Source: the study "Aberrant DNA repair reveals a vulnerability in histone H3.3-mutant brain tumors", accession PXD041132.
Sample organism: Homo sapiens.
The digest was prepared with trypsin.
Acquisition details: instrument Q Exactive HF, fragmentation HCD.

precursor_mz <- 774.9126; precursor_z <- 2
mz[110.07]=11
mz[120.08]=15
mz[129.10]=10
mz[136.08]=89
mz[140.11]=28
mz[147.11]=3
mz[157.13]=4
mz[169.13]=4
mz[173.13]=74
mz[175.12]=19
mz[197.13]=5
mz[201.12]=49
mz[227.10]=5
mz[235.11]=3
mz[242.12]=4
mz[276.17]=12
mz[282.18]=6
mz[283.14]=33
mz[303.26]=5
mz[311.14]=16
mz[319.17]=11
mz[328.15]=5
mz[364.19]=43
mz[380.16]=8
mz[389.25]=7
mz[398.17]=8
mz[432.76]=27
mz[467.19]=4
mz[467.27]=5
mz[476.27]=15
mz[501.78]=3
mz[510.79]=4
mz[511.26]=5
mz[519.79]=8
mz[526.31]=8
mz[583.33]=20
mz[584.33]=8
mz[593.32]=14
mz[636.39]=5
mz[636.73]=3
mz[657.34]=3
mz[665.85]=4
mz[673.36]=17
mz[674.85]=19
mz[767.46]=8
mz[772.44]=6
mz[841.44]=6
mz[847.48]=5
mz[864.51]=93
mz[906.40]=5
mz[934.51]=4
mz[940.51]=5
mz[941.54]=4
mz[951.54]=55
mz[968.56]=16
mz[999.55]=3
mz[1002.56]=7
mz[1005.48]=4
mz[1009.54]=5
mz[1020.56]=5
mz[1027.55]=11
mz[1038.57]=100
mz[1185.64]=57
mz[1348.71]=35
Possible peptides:
  SIYFSSPK[+56.0262]GHLTR (highly likely, 90%)
Formula: C71H109N19O20
Precursor mass error: +0.7 ppm
Matched intensity: 81%
Matched peaks: immonium H (110.07), immonium F (120.08), immonium Y (136.08), a2 (173.13), y1 (175.12), b2 (201.12), int. FS (235.11), y2 (276.17), int. PK[+56.0262] (282.18), int. YF-CO (283.14), int. YF (311.14), b3 (364.19), int. YFS-H2O (380.16), y3 (389.25), int. YFS (398.17), y7²⁺ (432.76), y8-H2O²⁺ (467.27), y8²⁺ (476.27), y9-H2O²⁺ (510.79), y9²⁺ (519.79), y4 (526.31), y5 (583.33), y10²⁺ (593.32), y11-H2O²⁺ (665.85), y11²⁺ (674.85), y6 (767.46), y7-NH3 (847.48), y7 (864.51), y8-NH3 (934.51), y8 (951.54), y9-H2O (1020.56), y9 (1038.57), y10 (1185.64), y11 (1348.71)